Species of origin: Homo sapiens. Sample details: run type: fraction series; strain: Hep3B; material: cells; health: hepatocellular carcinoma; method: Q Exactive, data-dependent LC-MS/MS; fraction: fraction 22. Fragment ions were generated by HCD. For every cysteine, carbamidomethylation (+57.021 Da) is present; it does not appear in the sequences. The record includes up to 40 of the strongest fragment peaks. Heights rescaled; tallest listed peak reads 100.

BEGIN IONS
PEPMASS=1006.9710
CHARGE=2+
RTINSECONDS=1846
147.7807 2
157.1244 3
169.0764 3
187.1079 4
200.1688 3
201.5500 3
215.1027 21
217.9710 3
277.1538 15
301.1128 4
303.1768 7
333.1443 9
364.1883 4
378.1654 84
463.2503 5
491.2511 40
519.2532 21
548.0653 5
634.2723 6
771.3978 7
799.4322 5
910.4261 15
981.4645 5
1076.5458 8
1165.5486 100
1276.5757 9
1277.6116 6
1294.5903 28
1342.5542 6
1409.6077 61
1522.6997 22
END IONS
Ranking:
  DVYLIDEPSAYLDSEQR: almost certain
Mods: none
Precursor error: -5.0 ppm
Share of listed intensity explained: 85%
Bonds covered: 11 of 16
Source protein: ATP-binding cassette sub-family E member 1 (ABCE1, P61221)
Organism: Homo sapiens
Residues the ladder does not order: D1-V2, P8-S9, Y11-L12, S14-E15, Q16-R17
Ions assigned:
a2 187.11
b2 215.10
int(YL) 277.15
y2 303.18
b3 378.17
b4 491.25
y4 519.25
y5 634.27
y7 910.43
y8 981.46
y10 1165.55
y11-H2O 1276.58
y11 1294.59
y12 1409.61
y13 1522.70